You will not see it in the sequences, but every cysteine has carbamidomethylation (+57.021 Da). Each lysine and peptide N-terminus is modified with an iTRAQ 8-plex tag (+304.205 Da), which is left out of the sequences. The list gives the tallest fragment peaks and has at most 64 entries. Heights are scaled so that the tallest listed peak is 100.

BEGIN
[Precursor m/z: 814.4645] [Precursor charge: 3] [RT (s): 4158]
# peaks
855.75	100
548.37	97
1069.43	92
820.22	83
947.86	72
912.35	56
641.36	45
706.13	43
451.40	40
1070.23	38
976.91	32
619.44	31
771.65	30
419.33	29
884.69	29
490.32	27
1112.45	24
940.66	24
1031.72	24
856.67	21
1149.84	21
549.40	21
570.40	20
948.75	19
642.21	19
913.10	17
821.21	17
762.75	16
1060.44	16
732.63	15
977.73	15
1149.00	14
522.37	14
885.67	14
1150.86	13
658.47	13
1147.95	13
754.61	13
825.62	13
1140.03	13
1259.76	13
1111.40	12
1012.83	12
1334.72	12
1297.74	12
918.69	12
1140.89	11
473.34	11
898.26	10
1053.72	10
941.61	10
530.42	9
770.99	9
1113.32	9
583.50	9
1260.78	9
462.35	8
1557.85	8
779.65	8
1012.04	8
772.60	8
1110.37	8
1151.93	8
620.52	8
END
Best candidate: not identified

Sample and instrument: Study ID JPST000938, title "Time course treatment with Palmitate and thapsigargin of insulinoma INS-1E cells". Sample organism: Rattus rattus. Recorded for this sample: material: INS-1E insulinoma cells; strain: INS-1E. Protease: trypsin. Instrument: LTQ Orbitrap Velos (fragmentation by CID). The fragment scans are low resolution (about ±0.5 m/z).